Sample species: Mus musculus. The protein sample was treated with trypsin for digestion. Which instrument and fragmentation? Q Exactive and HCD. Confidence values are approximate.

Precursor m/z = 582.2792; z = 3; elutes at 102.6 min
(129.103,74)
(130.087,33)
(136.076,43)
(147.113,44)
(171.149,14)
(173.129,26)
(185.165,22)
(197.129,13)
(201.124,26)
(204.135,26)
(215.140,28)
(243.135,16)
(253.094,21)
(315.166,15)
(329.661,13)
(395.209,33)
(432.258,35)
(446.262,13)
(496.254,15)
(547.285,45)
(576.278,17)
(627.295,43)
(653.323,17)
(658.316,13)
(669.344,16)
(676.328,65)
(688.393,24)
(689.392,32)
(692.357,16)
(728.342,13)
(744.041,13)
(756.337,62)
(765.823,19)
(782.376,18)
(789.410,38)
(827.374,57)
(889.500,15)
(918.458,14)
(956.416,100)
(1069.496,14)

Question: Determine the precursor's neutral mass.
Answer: 1743.816 Da, the result of (m/z minus 1.00728) times 3.

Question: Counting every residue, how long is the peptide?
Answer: Number of residues: 14.

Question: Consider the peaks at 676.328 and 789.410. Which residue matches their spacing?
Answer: Taking the difference yields 113.082, in agreement with leucine or isoleucine (L/I), residue mass 113.084.

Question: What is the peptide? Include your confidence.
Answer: {"(pyro)-QVREMEAELEDERK": "99%"}

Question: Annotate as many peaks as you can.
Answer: b8 (956.42) | y1-H2O (129.10) | y5 (676.33) | b6 (756.34) | b7 (827.37) | y4 (547.29) | y1 (147.11) | b5 (627.30) | y6 (789.41) | y3 (432.26) | y1-NH3 (130.09) | y6 2+ (395.21) | internal EL-CO (215.14) | parent-H2O 3+ (576.28) | internal EL (243.14) | b4 (496.25) | y7 (918.46) | b9 (1069.50) | y5-H2O (658.32) | y5-H2O 2+ (329.66) | a6 (728.34)

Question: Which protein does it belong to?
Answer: Myosin-9 (Myh9, Q8VDD5), residues 1590 to 1603.